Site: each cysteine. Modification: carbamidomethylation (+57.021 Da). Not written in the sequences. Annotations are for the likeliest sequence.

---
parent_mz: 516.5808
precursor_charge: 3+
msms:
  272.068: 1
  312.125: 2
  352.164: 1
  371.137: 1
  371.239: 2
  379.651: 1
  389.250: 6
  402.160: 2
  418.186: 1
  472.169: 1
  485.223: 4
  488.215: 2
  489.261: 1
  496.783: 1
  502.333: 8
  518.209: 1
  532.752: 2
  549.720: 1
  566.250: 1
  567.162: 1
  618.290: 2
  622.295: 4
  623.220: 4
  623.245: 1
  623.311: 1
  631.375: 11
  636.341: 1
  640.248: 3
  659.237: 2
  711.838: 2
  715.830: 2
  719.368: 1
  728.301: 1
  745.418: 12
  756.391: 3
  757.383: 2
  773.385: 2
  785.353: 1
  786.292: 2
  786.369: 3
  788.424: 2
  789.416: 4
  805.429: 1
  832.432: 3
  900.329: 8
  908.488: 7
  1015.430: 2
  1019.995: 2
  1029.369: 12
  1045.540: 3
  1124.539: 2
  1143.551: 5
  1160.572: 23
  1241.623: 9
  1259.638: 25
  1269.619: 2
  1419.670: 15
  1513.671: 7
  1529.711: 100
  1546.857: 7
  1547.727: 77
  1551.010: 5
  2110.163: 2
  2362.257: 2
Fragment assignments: 389.250 y2 +K[hydroxyisobutyryl]R, 502.333 y3 +I, 631.375 y4 +E, 745.418 y5 +N, 908.488 y6 +Y, 1045.540 y7 +H, 1160.572 y8 +D, 1259.638 y9 +V, 1419.670 y10 +C, 640.248 b5, 402.160 b6^2 +Y, 371.239 y2-18, 1143.551 y8-17, 1241.623 y9-18, 272.068 b2-17, 371.137 b3-17, 623.220 b5-17, 786.292 b6-17, 900.329 b7-17, 1029.369 b8-17, 1547.727 precursor, 352.164 internal VDH
Proposed sequence: QCVDHYNEIK[hydroxyisobutyryl]R - 0.90
Modified residues: hydroxyisobutyrylation on K10; Formula: C65H102N20O22S; Theoretical neutral mass: 1546.7198 Da; Precursor mass error: +0.5 ppm; Matched intensity: 56%; Bond coverage: 9 of 10; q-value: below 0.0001; Protein match: NADH dehydrogenase [ubiquinone] 1 alpha subcomplex subunit 10, mitochondrial (Ndufa10, Q99LC3); Location: 182-192; Precursor neutral mass: 1546.721 Da

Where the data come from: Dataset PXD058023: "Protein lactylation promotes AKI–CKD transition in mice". The sample was obtained from Mus musculus. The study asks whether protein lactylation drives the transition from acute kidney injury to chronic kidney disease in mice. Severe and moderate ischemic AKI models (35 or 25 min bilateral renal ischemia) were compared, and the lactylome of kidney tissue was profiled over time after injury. Kidney tissue ground in liquid nitrogen and lysed in 8 M urea with deacetylase inhibitors (NAM, TSA). Proteins reduced with DTT, alkylated with iodoacetamide and digested with trypsin. Lactyl-lysine peptides enriched, analysed by LC-MS/MS on a timsTOF Pro. Conditions of this sample: material: kidney. The enzyme used for digestion was trypsin. Data were collected on timsTOF Pro. Fragment peaks have been charge-reduced to 1+ wherever their charge could be determined.